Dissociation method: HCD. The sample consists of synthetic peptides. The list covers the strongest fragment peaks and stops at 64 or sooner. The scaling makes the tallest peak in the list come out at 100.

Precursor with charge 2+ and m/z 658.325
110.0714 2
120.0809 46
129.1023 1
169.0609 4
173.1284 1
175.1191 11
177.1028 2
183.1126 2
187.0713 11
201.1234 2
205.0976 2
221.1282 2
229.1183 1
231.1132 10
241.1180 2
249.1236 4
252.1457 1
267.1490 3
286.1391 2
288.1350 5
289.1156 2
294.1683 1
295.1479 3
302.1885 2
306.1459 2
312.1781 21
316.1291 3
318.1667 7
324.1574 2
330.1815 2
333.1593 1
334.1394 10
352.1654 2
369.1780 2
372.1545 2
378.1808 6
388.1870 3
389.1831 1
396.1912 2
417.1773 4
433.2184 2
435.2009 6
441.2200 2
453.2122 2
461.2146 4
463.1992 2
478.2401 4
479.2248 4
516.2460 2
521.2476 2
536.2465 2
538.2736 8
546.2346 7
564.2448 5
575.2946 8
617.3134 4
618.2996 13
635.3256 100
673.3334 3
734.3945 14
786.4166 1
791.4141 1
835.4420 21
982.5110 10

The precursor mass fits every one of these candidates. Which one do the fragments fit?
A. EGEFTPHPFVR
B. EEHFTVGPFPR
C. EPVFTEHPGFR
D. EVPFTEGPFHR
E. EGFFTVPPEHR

Select E (EGFFTVPPEHR). b and y ion matches: 2 for A, 1 for B, 1 for C, 3 for D and 11 for E.

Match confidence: 99%
What each peak is:
- 175.1191: y1
- 312.1781: y2
- 441.2200: y3
- 538.2736: y4
- 635.3256: y5
- 318.1667: y5^2+
- 734.3945: y6
- 835.4420: y7
- 982.5110: y8
- 187.0713: b2
- 334.1394: b3
- 294.1683: y2-H2O
- 295.1479: y2-NH3
- 521.2476: y4-NH3
- 617.3134: y5-H2O
- 618.2996: y5-NH3
- 169.0609: b2-H2O
- 316.1291: b3-H2O
- 463.1992: b4-H2O
- 564.2448: b5-H2O
- 306.1459: a3
- 173.1284: int(TV-CO)
- 177.1028: int(GF-CO)
- 183.1126: int(TV-H2O)
- 201.1234: int(TV)
- 205.0976: int(GF)
- 221.1282: int(FT-CO)
- 231.1132: int(FT-H2O)
- 249.1236: int(FT)
- 324.1574: int(PPE)
- 352.1654: int(GFF)
- 378.1808: int(FFT-H2O)
- 396.1912: int(FFT)
- 453.2122: int(GFFT)
- 461.2146: int(PPEH)
- 110.0714: immonium H
- 120.0809: immonium F